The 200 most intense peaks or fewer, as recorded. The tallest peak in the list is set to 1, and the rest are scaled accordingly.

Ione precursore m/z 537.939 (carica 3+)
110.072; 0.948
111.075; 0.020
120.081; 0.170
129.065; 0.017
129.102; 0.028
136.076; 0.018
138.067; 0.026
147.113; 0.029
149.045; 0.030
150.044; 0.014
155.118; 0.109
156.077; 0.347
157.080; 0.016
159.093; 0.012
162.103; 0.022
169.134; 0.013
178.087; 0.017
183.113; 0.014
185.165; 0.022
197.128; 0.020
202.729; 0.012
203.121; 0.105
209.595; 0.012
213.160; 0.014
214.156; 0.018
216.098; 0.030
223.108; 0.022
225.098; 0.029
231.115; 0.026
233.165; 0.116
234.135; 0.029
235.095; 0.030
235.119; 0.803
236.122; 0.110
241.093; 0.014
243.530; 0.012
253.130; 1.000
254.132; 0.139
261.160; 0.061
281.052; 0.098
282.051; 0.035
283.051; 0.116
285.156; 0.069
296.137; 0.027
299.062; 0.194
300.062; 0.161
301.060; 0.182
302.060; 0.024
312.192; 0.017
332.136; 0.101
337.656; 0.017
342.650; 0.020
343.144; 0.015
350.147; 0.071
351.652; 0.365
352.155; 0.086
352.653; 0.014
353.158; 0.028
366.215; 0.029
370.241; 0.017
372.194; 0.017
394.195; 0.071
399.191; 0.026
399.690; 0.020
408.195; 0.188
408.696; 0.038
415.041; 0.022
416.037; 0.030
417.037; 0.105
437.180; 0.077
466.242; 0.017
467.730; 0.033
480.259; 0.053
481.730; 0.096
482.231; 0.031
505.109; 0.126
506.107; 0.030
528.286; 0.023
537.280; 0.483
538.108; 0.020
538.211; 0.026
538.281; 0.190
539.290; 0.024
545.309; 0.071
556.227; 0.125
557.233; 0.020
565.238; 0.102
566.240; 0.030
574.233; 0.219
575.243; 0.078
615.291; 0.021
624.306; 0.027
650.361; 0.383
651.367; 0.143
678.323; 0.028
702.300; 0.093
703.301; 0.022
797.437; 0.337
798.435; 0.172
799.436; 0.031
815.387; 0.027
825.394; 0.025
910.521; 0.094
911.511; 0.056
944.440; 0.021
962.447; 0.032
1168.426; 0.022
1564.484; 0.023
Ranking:
#1 HPDSHQLFIGNLPH	0.99
Chemical formula: C73H106N22O20; Intensity explained: 70%; Bonds covered: 11 of 13; Observed mass: 1610.795 Da; Residues the ladder does not order: H1-P2, I9-G10
Annotated peaks:
110.072	Imm-H
111.075	Imm-H isotope
120.081	Imm-F
138.067	y1-H2O
156.077	y1
157.080	y1 isotope
225.098	internal-SH
233.165	internal-LF-CO
235.119	b2
236.122	b2 isotope
253.130	y2
254.132	y2 isotope
261.160	internal-LF
285.156	internal-IGN
332.136	b3-H2O
342.650	b6-H2O++
343.144	b6-NH3++
350.147	b3
351.652	b6++
352.155	b6++ isotope
352.653	b6++ 2nd isotope
353.158	internal-SHQ
366.215	y3
399.191	b7-H2O++
399.690	b7-H2O++ isotope
408.195	b7++
408.696	b7++ isotope
437.180	b4
466.242	internal-SHQL
480.259	y4
481.730	b8++
482.231	b8++ isotope
556.227	b5-H2O
557.233	b5-H2O isotope
565.238	internal-PDSHQ
566.240	internal-PDSHQ isotope
574.233	b5
615.291	b11-NH3++
650.361	y6
651.367	y6 isotope
678.323	internal-PDSHQL
702.300	b6
703.301	b6 isotope
797.437	y7
798.435	y7 isotope
799.436	y7 2nd isotope
815.387	b7
910.521	y8
944.440	b8-H2O
962.447	b8

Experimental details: Sample origin: Homo sapiens. Fragmented using HCD.